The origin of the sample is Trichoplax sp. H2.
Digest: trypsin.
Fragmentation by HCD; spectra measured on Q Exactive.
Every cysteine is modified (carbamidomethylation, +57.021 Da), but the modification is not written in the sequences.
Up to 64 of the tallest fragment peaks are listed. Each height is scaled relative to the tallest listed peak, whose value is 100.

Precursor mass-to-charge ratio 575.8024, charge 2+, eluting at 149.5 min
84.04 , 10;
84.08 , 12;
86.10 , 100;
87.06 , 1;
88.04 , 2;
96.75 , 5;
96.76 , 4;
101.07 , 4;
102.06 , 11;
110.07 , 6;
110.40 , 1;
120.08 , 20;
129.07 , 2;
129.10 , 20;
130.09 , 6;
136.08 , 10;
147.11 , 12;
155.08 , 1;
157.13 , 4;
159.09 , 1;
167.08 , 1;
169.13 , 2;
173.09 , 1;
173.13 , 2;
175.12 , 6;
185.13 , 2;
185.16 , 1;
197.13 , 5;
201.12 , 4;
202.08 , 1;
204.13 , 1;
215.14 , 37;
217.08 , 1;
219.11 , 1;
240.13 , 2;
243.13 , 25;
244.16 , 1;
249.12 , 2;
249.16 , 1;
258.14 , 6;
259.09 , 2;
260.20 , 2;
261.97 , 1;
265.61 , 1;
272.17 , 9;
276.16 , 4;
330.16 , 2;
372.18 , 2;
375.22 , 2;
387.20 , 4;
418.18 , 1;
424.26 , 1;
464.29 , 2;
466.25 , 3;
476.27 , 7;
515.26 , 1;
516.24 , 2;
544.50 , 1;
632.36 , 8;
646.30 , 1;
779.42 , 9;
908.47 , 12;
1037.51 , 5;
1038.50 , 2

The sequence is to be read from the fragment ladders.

The neutral mass is 1149.590 Da for the 2+ precursor at m/z 575.8024.

Start at 19.018 (water plus a proton) and follow the y series from the C-terminus:
y1 147.11: +128.09 = K
y2 276.16: +129.05 = E
y3 375.22: +99.06 = V
y4 476.27: +101.05 = T
y(n) 632.36: +156.09 = a gap (could be R, or G + V, in either order)
y(n) 779.42: +147.06 = F
y(n) 908.47: +129.05 = E
y(n) 1037.51: +129.04 = E
Last y -> MH+ (whole peptide): 113.09 = L/I

Starting from a proton (1.007), the b series reads from the N-terminus:
b2 243.13: +242.12 = a gap (could be E + L/I, or K + N, in either order)
b3 372.18: +129.05 = E

Result: LEEF(156.09 Da)TVEK, incomplete where a mass is shown. L stands for leucine or isoleucine, which have the same mass.

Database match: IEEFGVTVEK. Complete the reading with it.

156.09 = GV (calculated 156.090)
Its calculated mass is 1149.592 Da, and the precursor gives 1149.590.

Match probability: 0.99
What each peak is: 84.04 imm. E-H2O; 84.08 imm. K-NH3; 86.10 imm. L/I; 102.06 imm. E; 120.08 imm. F; 129.10 y1-H2O; 130.09 y1-NH3; 147.11 y1; 173.13 int VT-CO; 201.12 int VT; 215.14 a2; 243.13 b2; 258.14 y2-H2O; 259.09 int EE; 276.16 y2; 330.16 int TVE; 372.18 b3; 375.22 y3; 476.27 y4; 632.36 y6; 779.42 y7; 908.47 y8; 1037.51 y9